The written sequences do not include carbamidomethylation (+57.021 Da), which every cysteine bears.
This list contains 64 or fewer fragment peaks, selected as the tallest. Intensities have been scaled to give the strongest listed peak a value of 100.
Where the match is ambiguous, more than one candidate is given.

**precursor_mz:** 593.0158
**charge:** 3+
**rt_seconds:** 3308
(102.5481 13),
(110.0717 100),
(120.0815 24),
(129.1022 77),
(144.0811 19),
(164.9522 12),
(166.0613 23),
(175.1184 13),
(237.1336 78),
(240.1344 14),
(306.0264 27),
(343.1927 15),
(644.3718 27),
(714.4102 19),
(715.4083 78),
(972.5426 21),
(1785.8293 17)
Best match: VHLTQLLEKAEVIAGR - strong, 90%
Modifications: none; Formula: C79H137N23O23; Theoretical neutral mass: 1776.0258 Da; Precursor error: -0.1 ppm; Matched intensity: 58%; Bonds covered: 6 of 15; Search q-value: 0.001; From protein: Phytanoyl-CoA hydroxylase-interacting protein-like (PHYHIPL, Q96FC7); Position in protein: 164-179
What each peak is: 110.0717 is immonium H | 175.1184 is y1 | 237.1336 is b2 | 644.3718 is y6 | 714.4102 is y13++ | 715.4083 is y7 | 972.5426 is y9

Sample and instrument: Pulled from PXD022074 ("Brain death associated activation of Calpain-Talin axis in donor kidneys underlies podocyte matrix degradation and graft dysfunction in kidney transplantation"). The analysed material came from Homo sapiens. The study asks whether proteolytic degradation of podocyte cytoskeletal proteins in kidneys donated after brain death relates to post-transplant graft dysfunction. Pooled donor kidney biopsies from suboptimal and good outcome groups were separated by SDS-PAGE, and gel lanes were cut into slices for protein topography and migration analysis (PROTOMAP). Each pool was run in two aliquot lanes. The sample: run type: fraction series; material: kidney cortex biopsy, pooled; fraction: gel slice 15. Proteins were subjected to digestion with trypsin. Note that the instrument was Q Exactive HF.